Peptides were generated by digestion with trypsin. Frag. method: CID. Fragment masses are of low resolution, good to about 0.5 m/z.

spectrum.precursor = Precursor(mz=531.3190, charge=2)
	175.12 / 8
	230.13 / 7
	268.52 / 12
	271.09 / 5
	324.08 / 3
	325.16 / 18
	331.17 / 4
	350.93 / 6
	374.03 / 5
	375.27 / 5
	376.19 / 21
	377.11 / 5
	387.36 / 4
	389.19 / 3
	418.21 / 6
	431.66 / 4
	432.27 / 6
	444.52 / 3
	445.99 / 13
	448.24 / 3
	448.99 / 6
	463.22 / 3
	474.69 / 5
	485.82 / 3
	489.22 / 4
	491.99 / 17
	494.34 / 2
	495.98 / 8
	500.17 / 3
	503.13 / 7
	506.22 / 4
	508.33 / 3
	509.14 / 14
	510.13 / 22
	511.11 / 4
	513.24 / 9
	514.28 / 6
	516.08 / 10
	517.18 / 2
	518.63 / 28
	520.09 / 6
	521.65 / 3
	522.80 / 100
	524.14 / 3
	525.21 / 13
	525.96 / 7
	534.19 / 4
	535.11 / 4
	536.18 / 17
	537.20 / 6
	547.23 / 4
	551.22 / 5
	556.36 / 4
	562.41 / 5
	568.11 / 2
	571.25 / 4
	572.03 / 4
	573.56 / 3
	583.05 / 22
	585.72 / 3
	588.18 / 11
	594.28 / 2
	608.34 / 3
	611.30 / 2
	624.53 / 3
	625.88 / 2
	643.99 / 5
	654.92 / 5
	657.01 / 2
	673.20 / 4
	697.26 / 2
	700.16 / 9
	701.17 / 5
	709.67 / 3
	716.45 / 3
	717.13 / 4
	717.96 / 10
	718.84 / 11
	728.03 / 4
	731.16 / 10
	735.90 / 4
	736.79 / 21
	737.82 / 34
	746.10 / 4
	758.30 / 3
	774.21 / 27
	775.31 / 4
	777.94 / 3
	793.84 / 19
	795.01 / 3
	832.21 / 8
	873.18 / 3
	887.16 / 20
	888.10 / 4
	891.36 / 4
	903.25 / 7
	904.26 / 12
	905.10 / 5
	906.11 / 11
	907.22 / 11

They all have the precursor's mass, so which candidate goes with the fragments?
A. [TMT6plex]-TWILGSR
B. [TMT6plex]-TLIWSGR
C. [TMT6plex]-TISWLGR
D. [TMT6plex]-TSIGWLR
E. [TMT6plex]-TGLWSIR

D - [TMT6plex]-TSIGWLR. Matching the b and y ions to the spectrum gives 6 for A, 5 for B, 6 for C, 9 for D and 6 for E.

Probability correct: 0.85
Fragment annotation: 774.21 b5; 887.16 b6; 588.18 b4; 731.16 y6; 513.24 b3-18; 503.13 a3; 888.10 b6 iso1; 775.31 b5 iso1; 331.17 b1